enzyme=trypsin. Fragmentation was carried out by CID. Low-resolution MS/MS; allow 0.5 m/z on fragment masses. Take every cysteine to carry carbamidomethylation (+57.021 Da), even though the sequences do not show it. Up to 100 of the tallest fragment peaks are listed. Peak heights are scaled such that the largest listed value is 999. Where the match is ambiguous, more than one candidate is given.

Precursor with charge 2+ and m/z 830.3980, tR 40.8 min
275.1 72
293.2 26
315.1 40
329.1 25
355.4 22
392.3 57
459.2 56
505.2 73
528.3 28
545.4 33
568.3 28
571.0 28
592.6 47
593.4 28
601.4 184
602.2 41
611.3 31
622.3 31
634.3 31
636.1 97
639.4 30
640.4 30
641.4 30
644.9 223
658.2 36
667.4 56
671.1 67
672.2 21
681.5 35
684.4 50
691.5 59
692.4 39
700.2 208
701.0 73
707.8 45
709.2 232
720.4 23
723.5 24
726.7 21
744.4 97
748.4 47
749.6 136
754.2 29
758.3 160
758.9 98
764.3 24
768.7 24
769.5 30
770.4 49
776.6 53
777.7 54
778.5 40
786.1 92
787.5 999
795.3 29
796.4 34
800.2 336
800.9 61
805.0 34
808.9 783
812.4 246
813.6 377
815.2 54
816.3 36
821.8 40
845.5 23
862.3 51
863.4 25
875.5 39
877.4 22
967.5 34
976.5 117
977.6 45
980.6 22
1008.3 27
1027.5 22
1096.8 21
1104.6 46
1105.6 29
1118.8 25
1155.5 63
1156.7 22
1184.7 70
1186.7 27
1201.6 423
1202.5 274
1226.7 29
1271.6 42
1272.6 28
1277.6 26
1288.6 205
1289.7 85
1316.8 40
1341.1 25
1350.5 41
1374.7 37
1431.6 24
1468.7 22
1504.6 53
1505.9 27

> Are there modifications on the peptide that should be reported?
The answer is yes: carbamylation on the N-terminus.

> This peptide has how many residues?
Number of residues: 14.

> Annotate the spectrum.
y2-H2O 275.1
y2 293.2
y3 392.3
b4 459.2
y4 505.2
a5 528.3
y10^2 601.4
y5 634.3
y11^2 644.9
b6-NH3 667.4
b6 684.4
y12^2 709.2
y6 748.4
y13-H2O^2 749.6
y13^2 758.3
y8 976.5
y8 M+1 977.6
y9 1104.6
y9 M+1 1105.6
b10 1155.5
y10 1201.6
y10 M+1 1202.5
y11-NH3 1271.6
y11-NH3 M+1 1272.6
y11 1288.6
y11 M+1 1289.7
b13 1504.6

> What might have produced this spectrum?
(carb)-TVQSPQNNNELVHH 0.90

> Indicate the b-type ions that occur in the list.
b4, b6, b10 and b13.

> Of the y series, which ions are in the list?
y2, y3, y4, y5, y6, y8, y9, y10, y11, y12 and y13.